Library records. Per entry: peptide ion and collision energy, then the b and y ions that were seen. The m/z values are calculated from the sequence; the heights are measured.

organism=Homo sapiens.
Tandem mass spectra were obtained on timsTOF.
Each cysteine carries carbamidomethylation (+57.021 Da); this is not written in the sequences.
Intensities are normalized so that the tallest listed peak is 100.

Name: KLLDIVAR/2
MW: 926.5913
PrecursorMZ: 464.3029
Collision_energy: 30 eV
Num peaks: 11
242.186 1 b2
246.156 8 y2
345.224 5 y3
355.270 6 b3
458.309 42 y4
470.297 7 b4
573.336 43 y5
583.381 4 b5
682.450 3 b6
686.420 100 y6
799.504 57 y7

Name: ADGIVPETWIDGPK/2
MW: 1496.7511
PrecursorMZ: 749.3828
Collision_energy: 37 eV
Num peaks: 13
244.093 32 b3
244.166 18 y2
301.187 19 y3
357.177 100 b4
416.214 28 y4
456.245 9 b5
715.377 19 y6
783.388 14 b8
816.425 42 y7
945.468 7 y8
1042.520 42 y9
1141.589 36 y10
1311.694 6 y12

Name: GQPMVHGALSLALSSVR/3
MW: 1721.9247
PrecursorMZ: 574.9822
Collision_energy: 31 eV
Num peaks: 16
361.219 54 y3
414.181 56 b4
448.251 42 y4
546.287 74 b11++
561.336 80 y5
605.849 49 y12++
632.373 100 y6
655.383 51 y13++
745.457 31 y7
769.430 19 y15++
832.489 28 y8
891.451 19 b9
945.573 79 y9
1073.631 49 y11
1162.604 8 b12
1210.690 22 y12

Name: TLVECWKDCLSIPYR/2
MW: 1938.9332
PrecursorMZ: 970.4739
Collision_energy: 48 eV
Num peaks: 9
435.235 100 y3
443.250 46 b4
548.319 30 y4
603.281 73 b5
635.351 68 y5
1023.493 65 y8
1032.482 65 b8
1151.588 70 y9
1626.740 17 y12

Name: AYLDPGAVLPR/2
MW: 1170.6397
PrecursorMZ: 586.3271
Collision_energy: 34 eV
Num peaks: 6
272.172 100 y2
385.256 71 y3
463.219 83 b4
560.271 65 b5
688.330 74 b7
787.398 46 b8